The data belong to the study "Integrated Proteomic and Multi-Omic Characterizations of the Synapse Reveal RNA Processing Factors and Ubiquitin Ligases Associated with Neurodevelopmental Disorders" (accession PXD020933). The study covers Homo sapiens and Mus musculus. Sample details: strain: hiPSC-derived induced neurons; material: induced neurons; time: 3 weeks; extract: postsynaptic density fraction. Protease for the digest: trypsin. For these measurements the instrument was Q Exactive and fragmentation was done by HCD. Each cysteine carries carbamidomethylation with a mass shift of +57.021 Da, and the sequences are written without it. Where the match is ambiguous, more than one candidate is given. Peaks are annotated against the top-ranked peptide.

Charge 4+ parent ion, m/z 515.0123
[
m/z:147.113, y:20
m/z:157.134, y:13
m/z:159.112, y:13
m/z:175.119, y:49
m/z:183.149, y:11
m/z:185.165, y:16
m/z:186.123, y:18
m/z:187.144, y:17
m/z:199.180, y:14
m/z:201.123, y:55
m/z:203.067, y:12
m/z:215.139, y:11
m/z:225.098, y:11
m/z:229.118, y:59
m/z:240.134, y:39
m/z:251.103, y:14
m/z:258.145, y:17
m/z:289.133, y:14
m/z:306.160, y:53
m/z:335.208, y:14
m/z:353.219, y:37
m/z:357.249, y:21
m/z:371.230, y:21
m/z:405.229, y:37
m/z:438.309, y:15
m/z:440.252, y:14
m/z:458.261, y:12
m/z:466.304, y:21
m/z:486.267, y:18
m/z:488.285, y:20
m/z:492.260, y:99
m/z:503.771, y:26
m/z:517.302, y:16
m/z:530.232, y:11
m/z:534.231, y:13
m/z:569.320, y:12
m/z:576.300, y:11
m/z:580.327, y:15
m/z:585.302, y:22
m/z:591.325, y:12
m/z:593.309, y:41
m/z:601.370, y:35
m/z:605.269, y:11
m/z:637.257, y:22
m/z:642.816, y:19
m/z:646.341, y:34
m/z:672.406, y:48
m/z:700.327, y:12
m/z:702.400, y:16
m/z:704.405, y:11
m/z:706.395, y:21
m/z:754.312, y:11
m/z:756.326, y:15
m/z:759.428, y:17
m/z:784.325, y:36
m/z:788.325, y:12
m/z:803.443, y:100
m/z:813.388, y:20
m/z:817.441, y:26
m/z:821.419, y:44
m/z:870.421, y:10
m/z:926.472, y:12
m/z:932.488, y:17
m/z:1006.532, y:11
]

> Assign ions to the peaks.
- 175.12: y1 +R
- 306.16: y2 +M
- 405.23: y3 +V
- 492.26: y4 +S
- 593.31: y5 +T
- 706.40: y6 +L
- 821.42: y7 +D
- 1006.53: y9 +GK
- 503.77: y9²⁺
- 585.30: y10²⁺ +Y
- 642.82: y11²⁺ +D
- 700.33: y12²⁺ +D
- 258.15: b2 +EK
- 371.23: b3 +I
- 289.13: y2-NH3
- 932.49: y8-NH3
- 576.30: y10-H2O²⁺
- 240.13: b2-H2O
- 353.22: b3-H2O
- 466.30: b4-H2O
- 870.42: b8-H2O
- 186.12: GK internal
- 187.14: LT-CO internal
- 201.12: LS internal
- 203.07: SD internal
- 215.14: LT internal
- 229.12: DL internal
- 458.26: KDLT internal

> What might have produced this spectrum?
1. EKILSSDDYGKDLTSVMR (0.99)

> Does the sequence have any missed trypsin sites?
The count is 2, after K2 and K11.

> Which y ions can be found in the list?
y1, y2, y3, y4, y5, y6, y7, y9, y10, y11 and y12.

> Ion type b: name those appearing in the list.
b2 and b3.